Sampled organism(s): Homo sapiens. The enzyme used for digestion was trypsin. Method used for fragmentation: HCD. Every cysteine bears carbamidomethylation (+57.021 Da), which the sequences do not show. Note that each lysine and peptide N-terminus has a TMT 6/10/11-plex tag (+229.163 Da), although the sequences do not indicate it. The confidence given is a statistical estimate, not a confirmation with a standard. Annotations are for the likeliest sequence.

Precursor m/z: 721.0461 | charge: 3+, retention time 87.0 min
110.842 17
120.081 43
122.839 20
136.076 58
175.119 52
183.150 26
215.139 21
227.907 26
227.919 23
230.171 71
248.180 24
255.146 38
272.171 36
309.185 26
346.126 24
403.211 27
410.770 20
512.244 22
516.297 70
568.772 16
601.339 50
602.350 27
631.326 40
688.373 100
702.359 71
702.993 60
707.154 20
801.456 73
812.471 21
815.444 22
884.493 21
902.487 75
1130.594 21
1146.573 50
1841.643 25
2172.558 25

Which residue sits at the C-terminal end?
R, arginine.

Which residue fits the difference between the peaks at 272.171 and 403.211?
Delta = 131.040; match: methionine (M) (residue mass 131.040).

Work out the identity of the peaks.
| m/z | ion |
|---|---|
| 175.119 | y1 |
| 272.171 | y2 |
| 403.211 | y3 |
| 516.297 | y4 |
| 631.326 | y5 |
| 702.359 | y6 |
| 815.444 | y7 |
| 1130.594 | y10 |
| 601.339 | b3 |
| 688.373 | b4 |
| 801.456 | b5 |
| 1146.573 | b8 |
| 255.146 | y2-NH3 |
| 884.493 | b6-H2O |
| 215.139 | int(IT) |
| 346.126 | int(EES) |
| 230.171 | whole tag |

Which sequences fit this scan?
- IEESITEDLSLADLMPR	0.99

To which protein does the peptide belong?
Exosome RNA helicase MTR4 (MTREX, P42285), residues 82 to 98.

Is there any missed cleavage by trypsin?
Missed cleavages: none.

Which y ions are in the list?
y1, y2, y3, y4, y5, y6, y7 and y10.

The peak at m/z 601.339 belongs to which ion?
The annotation at m/z 601.339 is b3, which stands for the first 3 residues (IEE), charge 1+.